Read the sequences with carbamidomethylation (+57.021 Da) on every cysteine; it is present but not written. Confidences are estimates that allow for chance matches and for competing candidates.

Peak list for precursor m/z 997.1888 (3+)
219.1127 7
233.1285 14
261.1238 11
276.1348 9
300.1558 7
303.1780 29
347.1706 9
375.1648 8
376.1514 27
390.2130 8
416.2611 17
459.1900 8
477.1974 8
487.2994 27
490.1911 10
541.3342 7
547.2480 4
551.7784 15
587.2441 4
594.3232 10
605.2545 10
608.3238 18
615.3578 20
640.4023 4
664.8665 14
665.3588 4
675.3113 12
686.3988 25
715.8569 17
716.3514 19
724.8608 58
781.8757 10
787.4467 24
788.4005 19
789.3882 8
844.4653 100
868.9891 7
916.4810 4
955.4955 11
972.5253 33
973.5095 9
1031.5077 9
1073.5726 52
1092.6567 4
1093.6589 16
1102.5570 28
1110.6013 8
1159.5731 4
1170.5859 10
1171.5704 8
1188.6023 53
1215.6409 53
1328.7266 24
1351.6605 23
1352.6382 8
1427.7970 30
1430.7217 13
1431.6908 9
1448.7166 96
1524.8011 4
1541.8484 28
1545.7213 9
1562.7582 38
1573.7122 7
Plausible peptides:
* FAGAAEQLKS(fo)ALLVNPYDTQGTAQAIQR (very likely)
* FAGAAEQLK(fo)SALLVNPYDTQGTAQAIQR (long shot)
These differ only in where the modification sits.
Modifications: formylation on S10 | Theoretical neutral mass: 2988.5305 Da | Precursor mass error: +4.7 ppm | Share of listed intensity explained: 90% | Bond coverage: 24 of 27 | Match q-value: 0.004 | Measured neutral mass: 2988.545 Da | Order not fixed by the main ion series: F1-A2, A5-E6, Q27-R28
Annotation, taking the likeliest candidate:
844.4653,y8
1448.7166,y13
724.8608,y13^2
1188.6023,y11
1215.6409,b12
1073.5726,y10
1562.7582,y14
972.5253,y9
1427.7970,b14
303.1780,y2
1541.8484,b15
1102.5570,b11
376.1514,internal PYD
487.2994,y4
686.3988,y6
787.4467,y7
1328.7266,b13
1351.6605,y12
615.3578,y5
788.4005,b8
716.3514,y13-17^2
608.3238,b12^2
416.2611,y3
715.8569,y13-18^2
551.7784,b11^2
664.8665,b13^2
233.1285,internal PY-28
1430.7217,y13-18
675.3113,b7
955.4955,y9-17
261.1238,internal PY
490.1911,internal NPYD
1170.5859,y11-18
605.2545,internal PYDTQ
781.8757,y14^2
347.1706,b4
276.1348,b3
1431.6908,y13-17
1031.5077,b10
1545.7213,y14-17
477.1974,internal PYDT
375.1648,internal NPY
1171.5704,y11-17
219.1127,b2
300.1558,internal S(fo)AL
1524.8011,b15-17
916.4810,b9
547.2480,b6

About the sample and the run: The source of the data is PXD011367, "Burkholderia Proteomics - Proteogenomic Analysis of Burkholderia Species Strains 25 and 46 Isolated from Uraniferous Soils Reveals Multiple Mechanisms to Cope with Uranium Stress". The biological source of the sample is Burkholderia sp. H5.7(2011). The digestion used trypsin. Source instrument: Q Exactive.